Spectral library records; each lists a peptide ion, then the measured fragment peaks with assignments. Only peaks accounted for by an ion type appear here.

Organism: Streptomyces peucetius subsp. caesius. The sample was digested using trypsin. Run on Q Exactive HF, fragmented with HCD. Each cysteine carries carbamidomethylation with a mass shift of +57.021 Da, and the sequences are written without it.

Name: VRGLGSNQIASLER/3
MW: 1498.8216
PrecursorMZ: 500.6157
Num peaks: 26
158.093 42 y1-NH3
175.119 264 y1
239.150 57 b2-NH3
256.179 47 b2
287.135 63 y2-NH3
304.162 73 y2
333.690 46 b7-H2O++
342.693 110 b7++
398.210 49 b8-NH3++
400.222 59 y3-NH3
406.724 100 b8++
417.248 62 y3
426.283 97 b4
483.306 132 b5
504.277 296 y4
552.328 95 b6-H2O
557.306 58 y5-H2O
558.293 57 y5-NH3
570.335 143 b6
575.315 999 y5
656.381 55 a7
684.379 200 b7
688.398 263 y6
784.444 191 a8
795.409 74 b8-NH3
812.440 350 b8
Probability: 99%

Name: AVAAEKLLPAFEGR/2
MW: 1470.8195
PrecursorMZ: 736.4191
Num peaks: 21
120.081 239 imm F
143.082 104 int AA
143.118 287 a2
158.092 95 y1-NH3
171.113 323 b2
175.119 324 y1
201.087 93 int AE
232.141 190 y2
242.150 465 b3
272.124 109 int AAE
313.186 142 b4
442.232 99 b5
651.369 79 y12++
665.396 117 b7-H2O
676.341 999 y6
683.409 195 b7
789.426 499 y7
902.510 564 y8
1030.610 274 y9
1159.654 186 y10
1230.688 124 y11
Probability: 99%

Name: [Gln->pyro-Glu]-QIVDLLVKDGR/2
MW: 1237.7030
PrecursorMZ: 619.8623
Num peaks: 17
86.097 999 imm L/I
101.071 94 imm Q
175.119 364 y1
197.129 190 a2
215.102 273 int VD
232.141 707 y2
296.197 78 a3
324.192 144 b3
347.167 135 y3
400.755 99 y7++
439.218 512 b4
475.262 284 y4
552.302 132 b5
574.331 390 y5
687.416 361 y6
800.497 132 y7
915.525 186 y8
Probability: 99%